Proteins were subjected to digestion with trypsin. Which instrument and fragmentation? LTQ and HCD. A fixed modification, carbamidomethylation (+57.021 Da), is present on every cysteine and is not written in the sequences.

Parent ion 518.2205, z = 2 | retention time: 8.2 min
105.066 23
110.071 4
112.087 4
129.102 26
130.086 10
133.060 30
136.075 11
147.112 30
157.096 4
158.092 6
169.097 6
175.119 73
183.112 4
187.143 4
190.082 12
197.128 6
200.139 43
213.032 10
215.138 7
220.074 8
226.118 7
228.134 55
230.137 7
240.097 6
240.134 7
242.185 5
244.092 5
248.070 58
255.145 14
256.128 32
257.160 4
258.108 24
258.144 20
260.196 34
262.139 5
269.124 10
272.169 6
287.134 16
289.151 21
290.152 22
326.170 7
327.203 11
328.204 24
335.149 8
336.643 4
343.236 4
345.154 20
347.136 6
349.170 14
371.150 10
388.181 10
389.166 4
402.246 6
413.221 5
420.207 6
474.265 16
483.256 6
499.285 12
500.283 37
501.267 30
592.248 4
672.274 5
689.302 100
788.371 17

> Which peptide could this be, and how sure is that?
#1 SCVPQECR: very strong, 98%

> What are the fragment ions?
y1 175.119; y2 335.149; y4 592.248; y5 689.302; y5^2+ 345.154; y6 788.371; b2 248.070; b3 347.136; y1-17 158.092; y5-17 672.274; y5-17^2+ 336.643; a2 220.074; imm(R-17) 112.087

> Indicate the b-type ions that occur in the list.
b2 and b3.

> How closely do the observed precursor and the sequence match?
That is an error of -0.9 ppm, since the calculated m/z is 518.2210.

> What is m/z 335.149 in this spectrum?
The peak at m/z 335.149 is assigned to y2, which represents the last 2 residues (CR), charge 1+.

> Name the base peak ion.
Peak m/z 689.302 -> y5: the last 5 residues (PQECR), charge 1+.